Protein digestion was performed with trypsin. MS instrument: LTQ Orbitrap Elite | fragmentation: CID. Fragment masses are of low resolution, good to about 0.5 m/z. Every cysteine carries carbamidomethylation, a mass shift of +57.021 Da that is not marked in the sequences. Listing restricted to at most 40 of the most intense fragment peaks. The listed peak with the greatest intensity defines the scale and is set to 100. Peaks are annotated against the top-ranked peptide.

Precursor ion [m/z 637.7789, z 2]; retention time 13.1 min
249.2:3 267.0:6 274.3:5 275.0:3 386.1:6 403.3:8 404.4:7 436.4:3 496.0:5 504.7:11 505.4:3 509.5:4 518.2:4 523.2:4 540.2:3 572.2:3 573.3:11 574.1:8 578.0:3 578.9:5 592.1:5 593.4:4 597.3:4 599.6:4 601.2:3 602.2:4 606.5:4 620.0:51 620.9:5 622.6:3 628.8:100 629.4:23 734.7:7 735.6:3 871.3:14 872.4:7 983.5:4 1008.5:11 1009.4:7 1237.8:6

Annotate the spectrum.
y2 +VR at 274.3; y3 +E at 403.3; y4 +D at 518.2; y7 +HTD at 871.3; y7^2 at 436.4; y8 +H at 1008.5; y8^2 at 504.7; y9^2 +H at 573.3; b2 +EH at 267.0; b2-18 at 249.2; b4-18 at 523.2; b8-18 at 983.5; prec-18^2 at 628.8; y8 iso1 at 1009.4

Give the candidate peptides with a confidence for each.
{"EHHHTDDEVR": 0.99}

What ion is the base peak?
m/z 628.8 is prec-18^2: the whole peptide after loss of water.

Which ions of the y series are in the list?
y2, y3, y4, y7, y8 and y9.